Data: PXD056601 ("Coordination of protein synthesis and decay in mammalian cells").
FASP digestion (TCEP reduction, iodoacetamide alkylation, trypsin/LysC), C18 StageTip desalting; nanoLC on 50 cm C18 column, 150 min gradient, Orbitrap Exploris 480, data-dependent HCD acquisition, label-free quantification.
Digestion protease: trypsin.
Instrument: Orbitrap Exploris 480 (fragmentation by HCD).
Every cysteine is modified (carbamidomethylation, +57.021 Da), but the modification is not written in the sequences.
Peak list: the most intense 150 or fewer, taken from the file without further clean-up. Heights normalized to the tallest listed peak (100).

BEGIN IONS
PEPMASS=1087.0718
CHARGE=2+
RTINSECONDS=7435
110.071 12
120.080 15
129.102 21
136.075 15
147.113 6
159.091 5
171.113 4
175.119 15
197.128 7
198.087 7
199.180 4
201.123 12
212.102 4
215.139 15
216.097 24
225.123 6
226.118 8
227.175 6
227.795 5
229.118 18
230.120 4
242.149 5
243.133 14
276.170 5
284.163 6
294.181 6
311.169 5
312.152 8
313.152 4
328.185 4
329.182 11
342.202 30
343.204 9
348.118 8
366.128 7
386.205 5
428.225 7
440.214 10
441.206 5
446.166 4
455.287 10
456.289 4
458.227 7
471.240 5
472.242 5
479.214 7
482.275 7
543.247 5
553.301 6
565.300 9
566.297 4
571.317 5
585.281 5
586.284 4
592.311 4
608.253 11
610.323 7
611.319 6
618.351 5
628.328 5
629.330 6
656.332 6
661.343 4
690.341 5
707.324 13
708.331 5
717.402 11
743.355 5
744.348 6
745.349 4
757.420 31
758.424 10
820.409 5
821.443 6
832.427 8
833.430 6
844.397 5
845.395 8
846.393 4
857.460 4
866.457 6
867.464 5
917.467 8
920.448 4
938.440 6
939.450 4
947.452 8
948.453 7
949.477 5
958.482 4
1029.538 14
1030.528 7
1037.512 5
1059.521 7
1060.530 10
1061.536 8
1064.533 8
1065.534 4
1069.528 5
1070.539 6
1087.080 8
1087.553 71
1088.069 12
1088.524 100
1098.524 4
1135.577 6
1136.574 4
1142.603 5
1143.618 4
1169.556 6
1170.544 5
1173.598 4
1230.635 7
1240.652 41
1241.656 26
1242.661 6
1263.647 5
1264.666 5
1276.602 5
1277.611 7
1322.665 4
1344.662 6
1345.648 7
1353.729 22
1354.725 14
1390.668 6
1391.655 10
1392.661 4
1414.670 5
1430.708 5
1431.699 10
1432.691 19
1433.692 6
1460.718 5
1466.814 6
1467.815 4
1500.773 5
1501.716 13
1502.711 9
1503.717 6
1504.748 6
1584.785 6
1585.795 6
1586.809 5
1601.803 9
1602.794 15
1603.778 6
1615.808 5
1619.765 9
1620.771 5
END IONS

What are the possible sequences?
DSYIEVLLPLGTDPELRDK
P(correct): 99%

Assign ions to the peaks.
147.113 y1+, 757.420 y6+, 1240.652 y11+, 1353.729 y12+, 1466.814 y13+, 366.128 b3+, 479.214 b4+, 608.253 b5+, 707.324 b6+, 820.409 b7+, 129.102 y1-H2O+, 348.118 b3-H2O+, 342.202 int. IEV, 455.287 int. IEVL, 136.075 imm. Y, 343.204 int. IEV isotope, 456.289 int. IEVL isotope, 708.331 b6+ isotope, 758.424 y6+ isotope, 1241.656 y11+ isotope, 1242.661 y11+ 2nd isotope, 1354.725 y12+ isotope, 1467.815 y13+ isotope
Likely interfering peptide: EISQLGISGDITLTSANHAMI (2+), giving 243.133 b2+, 458.227 b4+, 471.240 y4+, 585.281 y5+, 628.328 b6+, 844.397 y8+